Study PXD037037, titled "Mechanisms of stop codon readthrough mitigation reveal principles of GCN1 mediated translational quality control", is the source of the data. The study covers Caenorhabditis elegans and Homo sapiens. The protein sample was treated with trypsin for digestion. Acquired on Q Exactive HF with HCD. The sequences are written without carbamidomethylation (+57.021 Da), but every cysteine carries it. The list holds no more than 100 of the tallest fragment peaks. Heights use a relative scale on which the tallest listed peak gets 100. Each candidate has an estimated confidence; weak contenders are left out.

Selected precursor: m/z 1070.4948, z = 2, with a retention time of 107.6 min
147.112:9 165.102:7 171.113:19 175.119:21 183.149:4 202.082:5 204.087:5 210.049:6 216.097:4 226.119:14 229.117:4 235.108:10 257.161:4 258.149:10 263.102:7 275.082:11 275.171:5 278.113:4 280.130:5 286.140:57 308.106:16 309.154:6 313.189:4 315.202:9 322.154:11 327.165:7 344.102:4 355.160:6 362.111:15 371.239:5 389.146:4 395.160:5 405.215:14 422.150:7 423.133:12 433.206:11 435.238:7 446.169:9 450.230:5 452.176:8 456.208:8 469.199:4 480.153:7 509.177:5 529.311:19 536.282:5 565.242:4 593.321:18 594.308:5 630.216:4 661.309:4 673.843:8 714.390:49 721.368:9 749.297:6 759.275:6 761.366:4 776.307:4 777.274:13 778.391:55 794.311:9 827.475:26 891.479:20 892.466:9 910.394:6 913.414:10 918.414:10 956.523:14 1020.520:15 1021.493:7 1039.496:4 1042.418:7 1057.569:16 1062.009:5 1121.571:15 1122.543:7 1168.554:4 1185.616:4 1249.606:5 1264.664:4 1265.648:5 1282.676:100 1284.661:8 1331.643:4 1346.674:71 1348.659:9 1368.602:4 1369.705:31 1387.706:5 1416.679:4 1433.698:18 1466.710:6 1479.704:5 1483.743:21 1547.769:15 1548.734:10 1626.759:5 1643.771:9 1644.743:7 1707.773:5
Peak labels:
mz,ion
175.119,y1 +R
322.154,y2 +M(ox)
435.238,y3 +I
536.282,y4 +T
721.368,y6 +QG
778.391,y7 +G
891.479,y8 +I
1020.520,y9 +E
1121.571,y10 +T
1249.606,y11 +Q
1346.674,y12 +P
673.843,y12²⁺
1433.698,y13 +S
1547.769,y14 +N
1707.773,y15 +C
171.113,b2 +GL
286.140,b3 +D
433.206,b4 +F
794.311,b7 +CNS
371.239,y3-CH4SO
529.311,y5-CH4SO
714.390,y7-CH4SO
761.366,y7-NH3
827.475,y8-CH4SO
956.523,y9-CH4SO
1057.569,y10-CH4SO
1185.616,y11-CH4SO
1282.676,y12-CH4SO
1369.705,y13-CH4SO
1416.679,y13-NH3
1483.743,y14-CH4SO
1643.771,y15-CH4SO
776.307,b7-H2O
777.274,b7-NH3
258.149,a3
405.215,a4
309.154,int PQT-H2O
327.165,int PQT
344.102,int CNS-H2O
362.111,int CNS
422.150,int FCN
423.133,int DFC
456.208,int PQTE
Shortlist:
1. GLDFCNSPQTEIGQGTIM(ox)R: 99%
Modifications: oxidation on M18 | Monoisotopic mass: 2138.9725 Da | Precursor mass error: +1.2 ppm | Cleavages seen: 16 of 18 | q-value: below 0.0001 | Stretches of unproven order: G1-L2, Q14-G15